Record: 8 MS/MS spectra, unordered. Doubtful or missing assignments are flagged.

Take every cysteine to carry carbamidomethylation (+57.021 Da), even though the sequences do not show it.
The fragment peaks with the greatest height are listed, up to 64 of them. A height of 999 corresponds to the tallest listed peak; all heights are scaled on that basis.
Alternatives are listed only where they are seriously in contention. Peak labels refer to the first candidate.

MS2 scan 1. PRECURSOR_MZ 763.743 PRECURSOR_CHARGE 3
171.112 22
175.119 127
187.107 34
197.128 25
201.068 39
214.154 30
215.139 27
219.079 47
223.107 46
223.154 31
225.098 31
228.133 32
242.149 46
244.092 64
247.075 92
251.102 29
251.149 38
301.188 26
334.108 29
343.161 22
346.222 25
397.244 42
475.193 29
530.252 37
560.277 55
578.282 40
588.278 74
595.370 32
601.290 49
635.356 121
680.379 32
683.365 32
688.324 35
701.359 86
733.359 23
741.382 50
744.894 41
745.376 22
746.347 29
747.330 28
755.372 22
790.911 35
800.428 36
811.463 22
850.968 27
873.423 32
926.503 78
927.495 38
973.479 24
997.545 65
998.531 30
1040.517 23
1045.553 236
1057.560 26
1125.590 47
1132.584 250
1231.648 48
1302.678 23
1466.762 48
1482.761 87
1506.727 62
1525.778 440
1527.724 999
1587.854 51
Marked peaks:
175.12	y1
223.11	a2
251.10	b2
475.19	b4
560.28	a5
588.28	b5
595.37	y5
701.36	b6
744.89	y14 2+
800.43	b7
850.97	y16 2+
1045.55	y9
1057.56	b10
1132.58	y10
1231.65	y11
1302.68	y12
1587.85	y15
Assignment: SYSHLLVSVAVSPESHHLVAR at M+1, 99%
Matched intensity: 27%

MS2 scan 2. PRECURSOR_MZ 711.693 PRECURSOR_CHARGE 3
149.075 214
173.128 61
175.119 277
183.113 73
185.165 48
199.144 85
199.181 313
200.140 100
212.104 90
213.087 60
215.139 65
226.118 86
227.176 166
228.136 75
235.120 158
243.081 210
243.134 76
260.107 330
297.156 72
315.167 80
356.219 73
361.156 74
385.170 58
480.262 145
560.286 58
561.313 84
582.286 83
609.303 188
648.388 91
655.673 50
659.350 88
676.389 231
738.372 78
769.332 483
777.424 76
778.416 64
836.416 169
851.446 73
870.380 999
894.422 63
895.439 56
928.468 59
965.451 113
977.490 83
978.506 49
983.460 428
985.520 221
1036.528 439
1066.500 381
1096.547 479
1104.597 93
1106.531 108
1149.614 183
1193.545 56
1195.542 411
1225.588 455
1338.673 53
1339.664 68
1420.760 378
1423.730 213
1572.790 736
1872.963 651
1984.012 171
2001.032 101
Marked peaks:
175.12	y1
199.18	int LL-CO
200.14	int AK
215.14	int LT
227.18	int LL
235.12	int PH
243.08	b2-NH3
243.13	int LE
260.11	b2
356.22	int LEL
361.16	b3
385.17	y6 2+
480.26	y4
560.29	b5
609.30	y5
738.37	y12 2+
769.33	y6
870.38	y7
928.47	y16-NH3 2+
965.45	y8-H2O
983.46	y8
1036.53	b9
1096.55	y9
1149.61	b10
1225.59	y10
1338.67	y11
1572.79	y13
1872.96	y16
1984.01	y17-NH3
2001.03	y17
Assignment: MQTAKPHLELLTCEAAYR at M+1, 99%
Matched intensity: 65%

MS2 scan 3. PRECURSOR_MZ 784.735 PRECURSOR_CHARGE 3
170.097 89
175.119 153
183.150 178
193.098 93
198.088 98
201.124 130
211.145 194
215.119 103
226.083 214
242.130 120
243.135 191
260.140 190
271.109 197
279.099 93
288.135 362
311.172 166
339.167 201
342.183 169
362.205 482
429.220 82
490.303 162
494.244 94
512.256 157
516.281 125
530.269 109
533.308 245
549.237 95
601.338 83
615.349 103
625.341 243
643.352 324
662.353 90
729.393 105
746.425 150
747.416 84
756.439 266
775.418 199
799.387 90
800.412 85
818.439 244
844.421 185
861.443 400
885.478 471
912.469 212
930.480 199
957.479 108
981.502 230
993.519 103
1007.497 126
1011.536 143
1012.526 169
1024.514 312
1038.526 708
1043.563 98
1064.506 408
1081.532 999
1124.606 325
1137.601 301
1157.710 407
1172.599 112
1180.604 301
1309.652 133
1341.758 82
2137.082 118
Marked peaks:
183.15	int PI-CO
211.15	int PI
243.14	int LE
260.14	a2
279.10	int YD
288.14	b2
362.21	y3
429.22	int PIMS
516.28	y4-NH3
530.27	int PIMST
533.31	y4
615.35	y5-NH3
643.35	int PIMSTL
729.39	y6-NH3
746.43	y6
799.39	b7-H2O
844.42	y7-NH3
861.44	y7
912.47	b8-H2O
930.48	b8
1007.50	y8-NH3
1024.51	y8
1043.56	b9
1064.51	y9-NH3
1081.53	y9
1172.60	b10
1180.60	y10
1309.65	y11
Assignment: WTPIMSTLLEVGYDNVK[Carbamyl]SQK, 90%
Matched intensity: 49%

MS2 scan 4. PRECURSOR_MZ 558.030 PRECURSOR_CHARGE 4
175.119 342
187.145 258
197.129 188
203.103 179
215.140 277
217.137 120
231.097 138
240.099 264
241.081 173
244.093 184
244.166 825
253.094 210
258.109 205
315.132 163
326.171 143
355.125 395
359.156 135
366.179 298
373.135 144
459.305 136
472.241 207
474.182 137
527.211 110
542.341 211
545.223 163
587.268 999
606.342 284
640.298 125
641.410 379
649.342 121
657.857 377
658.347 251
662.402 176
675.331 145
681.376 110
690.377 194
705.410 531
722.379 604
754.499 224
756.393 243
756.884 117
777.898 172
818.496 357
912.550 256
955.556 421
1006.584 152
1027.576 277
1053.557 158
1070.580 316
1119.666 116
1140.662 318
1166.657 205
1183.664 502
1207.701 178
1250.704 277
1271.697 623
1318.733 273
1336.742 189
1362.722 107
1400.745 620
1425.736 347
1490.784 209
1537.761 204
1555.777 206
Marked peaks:
175.12	y1
187.15	a2
197.13	b2-H2O
203.10	int TE-CO
215.14	b2
231.10	int TE
240.10	int EQ-H2O
244.09	int QD
253.09	int DH
258.11	int EQ
315.13	int QDA
326.17	b3-H2O
355.13	int EQD-H2O
359.16	int TEQ
366.18	int IDH
373.14	int EQD
459.31	y3
472.24	b4
474.18	int TEQD
542.34	y4-CH4SO
587.27	b5
606.34	y4
640.30	b6-H2O
641.41	y5-CH4SO
649.34	y10-NH3 2+
657.86	y10 2+
690.38	y11-CH4SO 2+
705.41	y5
722.38	y11 2+
754.50	y6-CH4SO
777.90	y12-NH3 2+
818.50	y6
955.56	y7
1006.58	y8-CH4SO
1053.56	y8-NH3
1070.58	y8
1119.67	y9-CH4SO
1183.66	y9
1250.70	y10-CH4SO
1425.74	y11-H2O
Assignment: ITEQDAQEMIDHLVM[Oxidation]K[Carbamyl]LR, 90%
Matched intensity: 64%

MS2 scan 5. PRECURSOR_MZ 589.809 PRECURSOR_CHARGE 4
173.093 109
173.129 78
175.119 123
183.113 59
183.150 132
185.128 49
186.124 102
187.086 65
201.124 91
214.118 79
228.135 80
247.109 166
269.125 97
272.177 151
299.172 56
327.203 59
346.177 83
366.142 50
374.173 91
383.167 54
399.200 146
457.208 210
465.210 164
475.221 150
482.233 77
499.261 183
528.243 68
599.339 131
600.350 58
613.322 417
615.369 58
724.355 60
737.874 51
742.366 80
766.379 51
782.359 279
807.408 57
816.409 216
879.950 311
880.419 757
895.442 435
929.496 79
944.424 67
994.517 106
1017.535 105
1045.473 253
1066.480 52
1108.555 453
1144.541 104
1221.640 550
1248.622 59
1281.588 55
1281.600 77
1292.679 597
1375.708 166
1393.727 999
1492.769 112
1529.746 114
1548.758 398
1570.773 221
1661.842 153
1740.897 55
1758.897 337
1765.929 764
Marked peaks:
175.12	y1
269.13	b2-NH3
383.17	b3-NH3
482.23	b4-NH3
499.26	b4
613.32	y5
724.36	y6-H2O
742.37	y6
879.95	y16 2+
944.42	y8
1045.47	y9
1144.54	y10
1281.60	y11
1548.76	y14
1661.84	y15
1740.90	y16-H2O
1758.90	y16
Assignment: K[Carbamyl]NNVVPIGPLHVTSDEPGHFR, 85%
Matched intensity: 25%

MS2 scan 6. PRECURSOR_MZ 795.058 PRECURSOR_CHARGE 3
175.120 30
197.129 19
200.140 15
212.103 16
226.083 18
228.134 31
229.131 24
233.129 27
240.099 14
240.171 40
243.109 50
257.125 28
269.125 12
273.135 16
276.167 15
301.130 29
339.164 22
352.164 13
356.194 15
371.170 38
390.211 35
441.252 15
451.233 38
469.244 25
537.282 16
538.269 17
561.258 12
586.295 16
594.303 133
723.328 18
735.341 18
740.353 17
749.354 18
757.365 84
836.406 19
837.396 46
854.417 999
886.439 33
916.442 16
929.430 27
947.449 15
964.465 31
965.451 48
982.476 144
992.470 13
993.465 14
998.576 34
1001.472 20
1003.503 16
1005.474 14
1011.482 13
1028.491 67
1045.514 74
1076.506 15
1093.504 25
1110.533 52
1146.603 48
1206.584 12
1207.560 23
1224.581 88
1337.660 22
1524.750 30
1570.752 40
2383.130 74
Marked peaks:
175.12	y1
200.14	int LN-CO
212.10	b2-NH3
228.13	int LN
229.13	b2
243.11	int NQ
257.13	int QQ
269.13	b3-NH3
276.17	y2
356.19	int LNQ
371.17	int NQQ
390.21	y3
469.24	b5-NH3
537.28	y4
594.30	y5
757.37	y6
836.41	y7-H2O
837.40	y7-NH3
854.42	y7
886.44	b17-H2O 2+
929.43	b10-H2O
947.45	b10
964.47	y8-H2O
965.45	y8-NH3
982.48	y8
1028.49	b11-H2O
1045.51	b20-H2O 2+
1093.50	y9-NH3
1110.53	y9
1206.58	y10-H2O
1207.56	y10-NH3
1224.58	y10
1337.66	y11
Assignment: GK[Carbamyl]GTVSTESGVLNQQPYGFNTR, 70% / [Carbamyl]-GKGTVSTESGVLNQQPYGFNTR, 20%
Same sequence; the site is what is uncertain.

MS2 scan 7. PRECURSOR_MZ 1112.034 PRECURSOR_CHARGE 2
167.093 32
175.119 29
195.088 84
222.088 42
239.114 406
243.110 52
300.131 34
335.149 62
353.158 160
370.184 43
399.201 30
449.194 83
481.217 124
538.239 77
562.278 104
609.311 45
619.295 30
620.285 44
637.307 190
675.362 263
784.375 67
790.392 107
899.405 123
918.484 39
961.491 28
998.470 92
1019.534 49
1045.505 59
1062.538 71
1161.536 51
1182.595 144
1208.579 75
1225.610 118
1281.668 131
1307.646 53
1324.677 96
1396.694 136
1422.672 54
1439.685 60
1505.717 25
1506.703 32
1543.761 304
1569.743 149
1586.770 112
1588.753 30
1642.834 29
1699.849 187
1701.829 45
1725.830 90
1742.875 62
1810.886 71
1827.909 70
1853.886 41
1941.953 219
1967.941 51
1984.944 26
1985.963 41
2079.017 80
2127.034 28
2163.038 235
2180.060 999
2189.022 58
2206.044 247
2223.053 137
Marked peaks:
175.12	y1
239.11	b2
243.11	int NQ
300.13	int NQG
335.15	y2
353.16	b3
399.20	int NQGV
449.19	y3
481.22	b4
538.24	b5
562.28	y4
609.31	a6
619.30	b6-H2O
620.29	b6-NH3
637.31	b6
675.36	y5
784.38	b7
790.39	y6
899.41	b8
961.49	y7
998.47	b9
1045.51	y8-NH3
1062.54	y8
1161.54	b10
1208.58	y9-NH3
1225.61	y9
1307.65	y10-NH3
1324.68	y10
1422.67	y11-NH3
1439.69	y11
1569.74	y12-NH3
1586.77	y12
1725.83	y14-NH3
1742.88	y14
1853.89	y15-NH3
1967.94	y16-NH3
1984.94	y16
1985.96	y16 M+1
2223.05	precursor
Assignment: THNQGVFDVYTK[Carbamyl]DILNCR, 85%
Matched intensity: 51%

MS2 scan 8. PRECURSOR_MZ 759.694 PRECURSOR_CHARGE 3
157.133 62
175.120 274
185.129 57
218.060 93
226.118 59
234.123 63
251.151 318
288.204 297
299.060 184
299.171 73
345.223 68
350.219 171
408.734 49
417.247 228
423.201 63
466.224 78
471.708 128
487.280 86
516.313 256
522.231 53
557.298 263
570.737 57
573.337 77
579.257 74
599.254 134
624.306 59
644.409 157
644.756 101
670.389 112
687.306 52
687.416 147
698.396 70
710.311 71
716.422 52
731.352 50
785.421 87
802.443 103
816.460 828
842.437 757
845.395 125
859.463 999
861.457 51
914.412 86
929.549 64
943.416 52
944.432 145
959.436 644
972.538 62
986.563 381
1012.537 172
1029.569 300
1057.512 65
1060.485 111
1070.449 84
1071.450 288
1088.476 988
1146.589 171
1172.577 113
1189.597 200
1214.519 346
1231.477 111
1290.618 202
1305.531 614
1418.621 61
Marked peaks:
175.12	y1
218.06	int CG
251.15	b2
288.20	y2
350.22	b3
417.25	y3
423.20	b7 2+
471.71	b8-NH3 2+
487.28	b4
516.31	y4
644.76	b11-NH3 2+
670.39	y5-NH3
687.42	y5
731.35	b6
785.42	y6-NH3
802.44	y6
842.44	y7-NH3
845.40	b7
859.46	y7
959.44	b8
972.54	y8
1012.54	y9-NH3
1029.57	y9
1060.49	a9
1071.45	b9-NH3
1088.48	b9
1172.58	y10-NH3
1189.60	y10
1231.48	b10-NH3
1305.53	b11
1418.62	b12
Assignment: LHVHDENNECGIGDK[Carbamyl]VEIR, 90%
Matched intensity: 65%; Taxon: Enterobacter cloacae

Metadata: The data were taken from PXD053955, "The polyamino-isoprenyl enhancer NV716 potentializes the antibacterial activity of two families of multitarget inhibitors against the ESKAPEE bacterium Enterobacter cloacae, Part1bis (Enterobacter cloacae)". Sample species: Enterobacter cloacae. Cleavage enzyme: trypsin. MS/MS acquired on Q Exactive Plus. Processing: isotope clusters collapsed and converted to charge 1; other peaks left as measured.